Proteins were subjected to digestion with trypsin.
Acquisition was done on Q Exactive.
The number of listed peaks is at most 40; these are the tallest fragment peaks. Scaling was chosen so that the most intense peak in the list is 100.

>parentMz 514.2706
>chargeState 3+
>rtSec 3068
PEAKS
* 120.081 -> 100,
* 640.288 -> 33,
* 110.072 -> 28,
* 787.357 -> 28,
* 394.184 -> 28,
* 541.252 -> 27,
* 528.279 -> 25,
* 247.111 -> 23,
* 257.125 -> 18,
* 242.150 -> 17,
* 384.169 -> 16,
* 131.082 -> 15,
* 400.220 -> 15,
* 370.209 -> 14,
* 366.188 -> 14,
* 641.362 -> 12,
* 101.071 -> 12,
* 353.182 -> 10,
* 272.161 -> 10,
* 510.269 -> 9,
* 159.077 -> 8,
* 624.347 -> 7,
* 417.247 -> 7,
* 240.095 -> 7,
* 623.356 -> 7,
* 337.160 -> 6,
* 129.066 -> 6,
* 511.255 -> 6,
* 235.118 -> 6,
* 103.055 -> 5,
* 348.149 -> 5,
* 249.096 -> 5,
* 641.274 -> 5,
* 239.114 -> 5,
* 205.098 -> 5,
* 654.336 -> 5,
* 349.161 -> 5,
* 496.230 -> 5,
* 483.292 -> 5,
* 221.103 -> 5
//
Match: SAIQQLLFGAQHPM (firm, 99%)
Chemical formula: C69H109N19O19S
Precursor error: +2.1 ppm
Backbone bonds with an ion: 9 of 13
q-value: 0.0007
Specificity: one end was not made by the enzyme
Identified fragments: 247.11 is y2 | 384.17 is y3 | 640.29 is y6 | 787.36 is y7 | 394.18 is y7++ | 159.08 is b2 | 272.16 is b3 | 400.22 is b4 | 528.28 is b5 | 641.36 is b6 | 510.27 is b5-H2O | 511.26 is b5-NH3 | 623.36 is b6-H2O | 131.08 is a2 | 129.07 is GA internal | 205.10 is FG internal | 235.12 is HP internal | 242.15 is IQ internal | 257.13 is QQ internal | 337.16 is AQH internal | 370.21 is IQQ internal | 483.29 is IQQL internal | 101.07 is imm(Q) | 110.07 is imm(H) | 120.08 is imm(F)